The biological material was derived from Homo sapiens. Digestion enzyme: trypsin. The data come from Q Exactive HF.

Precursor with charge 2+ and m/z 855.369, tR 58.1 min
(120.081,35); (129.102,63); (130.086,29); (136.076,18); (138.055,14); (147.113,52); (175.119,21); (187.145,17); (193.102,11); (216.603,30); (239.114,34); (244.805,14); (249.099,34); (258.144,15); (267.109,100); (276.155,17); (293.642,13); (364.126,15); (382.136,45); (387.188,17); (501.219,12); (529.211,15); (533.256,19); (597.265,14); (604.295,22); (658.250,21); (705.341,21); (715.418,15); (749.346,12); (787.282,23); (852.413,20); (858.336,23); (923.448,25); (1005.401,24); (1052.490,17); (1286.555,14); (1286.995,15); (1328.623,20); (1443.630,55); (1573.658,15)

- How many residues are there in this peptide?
  The peptide is 14 residues long.

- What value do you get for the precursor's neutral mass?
  Result 1708.723 Da; calc: (m/z − 1.00728) × 2.

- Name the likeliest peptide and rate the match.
  HEDFEEAFTAQEEK (99%)

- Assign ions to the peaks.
  immonium F at 120.08; y1-H2O at 129.10; y1-NH3 at 130.09; y1 at 147.11; a2 at 239.11; b2-H2O at 249.10; y2-H2O at 258.14; b2 at 267.11; y2 at 276.16; b3-H2O at 364.13; b3 at 382.14; y3-H2O at 387.19; b4 at 529.21; y4 at 533.26; y5 at 604.30; b5 at 658.25; y6 at 705.34; b6 at 787.28; y7 at 852.41; b7 at 858.34; y8 at 923.45; b8 at 1005.40; y9 at 1052.49; y12 at 1443.63